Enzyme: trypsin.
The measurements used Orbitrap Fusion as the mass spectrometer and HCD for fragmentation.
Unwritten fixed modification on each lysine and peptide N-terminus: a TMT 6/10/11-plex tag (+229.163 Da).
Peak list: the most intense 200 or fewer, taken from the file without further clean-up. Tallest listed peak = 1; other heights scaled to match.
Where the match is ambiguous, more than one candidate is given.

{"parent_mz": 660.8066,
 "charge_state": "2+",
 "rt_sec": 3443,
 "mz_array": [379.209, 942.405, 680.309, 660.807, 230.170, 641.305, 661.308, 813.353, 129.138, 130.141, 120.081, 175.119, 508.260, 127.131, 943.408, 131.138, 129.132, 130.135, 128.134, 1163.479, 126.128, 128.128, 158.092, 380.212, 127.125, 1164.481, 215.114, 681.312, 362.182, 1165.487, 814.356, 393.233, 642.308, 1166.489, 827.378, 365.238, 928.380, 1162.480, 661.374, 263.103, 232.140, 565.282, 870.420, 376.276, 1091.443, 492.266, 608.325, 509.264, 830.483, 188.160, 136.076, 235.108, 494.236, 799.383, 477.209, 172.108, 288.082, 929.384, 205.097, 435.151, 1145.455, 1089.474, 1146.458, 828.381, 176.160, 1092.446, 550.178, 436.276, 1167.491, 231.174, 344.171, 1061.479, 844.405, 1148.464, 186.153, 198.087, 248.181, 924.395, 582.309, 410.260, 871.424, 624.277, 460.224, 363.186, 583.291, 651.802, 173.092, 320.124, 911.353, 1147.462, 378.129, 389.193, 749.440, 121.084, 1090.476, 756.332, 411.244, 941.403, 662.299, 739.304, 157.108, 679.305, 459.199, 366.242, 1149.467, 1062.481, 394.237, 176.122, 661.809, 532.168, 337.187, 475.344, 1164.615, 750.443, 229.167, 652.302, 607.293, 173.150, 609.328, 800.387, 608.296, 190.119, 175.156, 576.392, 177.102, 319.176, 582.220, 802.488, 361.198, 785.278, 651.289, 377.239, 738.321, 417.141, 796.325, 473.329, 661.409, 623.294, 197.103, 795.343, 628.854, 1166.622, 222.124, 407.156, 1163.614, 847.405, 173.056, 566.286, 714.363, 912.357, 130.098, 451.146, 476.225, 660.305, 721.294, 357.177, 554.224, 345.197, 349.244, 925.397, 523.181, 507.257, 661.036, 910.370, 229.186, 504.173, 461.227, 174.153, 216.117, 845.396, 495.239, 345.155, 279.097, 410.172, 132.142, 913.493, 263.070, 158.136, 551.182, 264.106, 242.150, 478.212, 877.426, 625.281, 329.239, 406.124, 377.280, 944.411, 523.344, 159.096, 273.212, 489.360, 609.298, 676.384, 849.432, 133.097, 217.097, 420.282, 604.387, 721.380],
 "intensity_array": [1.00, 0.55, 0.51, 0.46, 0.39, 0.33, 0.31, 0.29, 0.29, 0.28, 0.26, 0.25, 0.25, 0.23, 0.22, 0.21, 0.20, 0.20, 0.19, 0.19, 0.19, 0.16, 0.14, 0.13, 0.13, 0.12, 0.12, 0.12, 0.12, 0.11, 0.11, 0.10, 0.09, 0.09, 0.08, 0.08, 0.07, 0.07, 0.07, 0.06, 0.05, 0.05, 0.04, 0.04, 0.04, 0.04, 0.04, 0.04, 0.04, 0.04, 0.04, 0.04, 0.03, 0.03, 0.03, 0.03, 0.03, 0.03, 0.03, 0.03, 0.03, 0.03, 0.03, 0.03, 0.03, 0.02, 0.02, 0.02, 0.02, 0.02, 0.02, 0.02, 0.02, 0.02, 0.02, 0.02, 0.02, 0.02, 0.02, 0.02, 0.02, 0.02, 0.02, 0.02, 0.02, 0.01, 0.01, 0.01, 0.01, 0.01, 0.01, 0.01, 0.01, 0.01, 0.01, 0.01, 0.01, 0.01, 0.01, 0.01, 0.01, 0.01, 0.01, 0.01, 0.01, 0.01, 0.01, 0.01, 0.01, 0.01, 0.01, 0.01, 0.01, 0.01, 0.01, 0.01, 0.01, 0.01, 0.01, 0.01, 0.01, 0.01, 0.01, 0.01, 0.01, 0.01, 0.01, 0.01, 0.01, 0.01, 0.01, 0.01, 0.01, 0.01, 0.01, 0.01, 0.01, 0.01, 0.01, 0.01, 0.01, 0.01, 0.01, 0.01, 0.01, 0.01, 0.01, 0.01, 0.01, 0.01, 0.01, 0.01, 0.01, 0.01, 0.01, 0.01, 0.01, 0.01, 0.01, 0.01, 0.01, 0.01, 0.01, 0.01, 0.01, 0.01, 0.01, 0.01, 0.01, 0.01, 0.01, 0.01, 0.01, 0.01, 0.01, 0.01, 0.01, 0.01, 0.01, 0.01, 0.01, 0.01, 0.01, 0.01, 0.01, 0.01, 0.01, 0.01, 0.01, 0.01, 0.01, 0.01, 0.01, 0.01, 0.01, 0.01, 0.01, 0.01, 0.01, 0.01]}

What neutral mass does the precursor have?
It is 1319.599 Da, since (m/z − 1.00728) × 2 gives that value.

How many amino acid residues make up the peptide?
Number of residues: 9.

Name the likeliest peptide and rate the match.
YDGDFDFGR
Assignment confidence: 99%
Other possibilities: none found

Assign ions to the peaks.
175.119	y1
232.140	y2
379.209	y3
494.236	y4
641.305	y5
756.332	y6
813.353	y7
928.380	y8
393.233	b1
508.260	b2
565.282	b3
680.309	b4
827.378	b5
942.405	b6
1089.474	b7
157.108	y1-H2O
158.092	y1-NH3
215.114	y2-NH3
361.198	y3-H2O
362.182	y3-NH3
476.225	y4-H2O
477.209	y4-NH3
623.294	y5-H2O
624.277	y5-NH3
738.321	y6-H2O
739.304	y6-NH3
795.343	y7-H2O
796.325	y7-NH3
910.370	y8-H2O
911.353	y8-NH3
924.395	b6-H2O
365.238	a1
799.383	a5
1061.479	a7
651.802	precursor-H2O^2+
660.807	precursor^2+
173.056	internal DG
177.102	internal FG-CO
205.097	internal FG
235.108	internal DF-CO
263.103	internal DF
288.082	internal DGD
320.124	internal GDF
378.129	internal DFD
410.172	internal FDF
435.151	internal DGDF
120.081	imm. F
136.076	imm. Y
230.170	tag ion
126.128	tag reporter
127.125	tag reporter
127.131	tag reporter
128.128	tag reporter
128.134	tag reporter
129.132	tag reporter
129.138	tag reporter
130.135	tag reporter
130.141	tag reporter
131.138	tag reporter
121.084	imm. F M+1
132.142	tag reporter M+1
159.096	y1-NH3 M+1
176.122	y1 M+1
216.117	y2-NH3 M+1
231.174	tag ion M+1
264.106	internal DF M+1
363.186	y3-NH3 M+1
366.242	a1 M+1
380.212	y3 M+1
394.237	b1 M+1
478.212	y4-NH3 M+1
495.239	y4 M+1
509.264	b2 M+1
566.286	b3 M+1
625.281	y5-NH3 M+1
642.308	y5 M+1
652.302	precursor-H2O^2+ M+1
661.308	precursor^2+ M+1
661.809	precursor^2+ M+2
681.312	b4 M+1
800.387	a5 M+1
814.356	y7 M+1
828.381	b5 M+1
912.357	y8-NH3 M+1
925.397	b6-H2O M+1
929.384	y8 M+1
943.408	b6 M+1
944.411	b6 M+2
1062.481	a7 M+1
1090.476	b7 M+1

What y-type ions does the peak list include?
y1, y2, y3, y4, y5, y6, y7 and y8.

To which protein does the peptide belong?
Coenzyme Q8 (Coq8, Q9VYI6), residues 590 to 598.

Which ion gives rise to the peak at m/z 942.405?
The peak at m/z 942.405 is assigned to b6, which represents the first 6 residues (YDGDFD), charge 1+.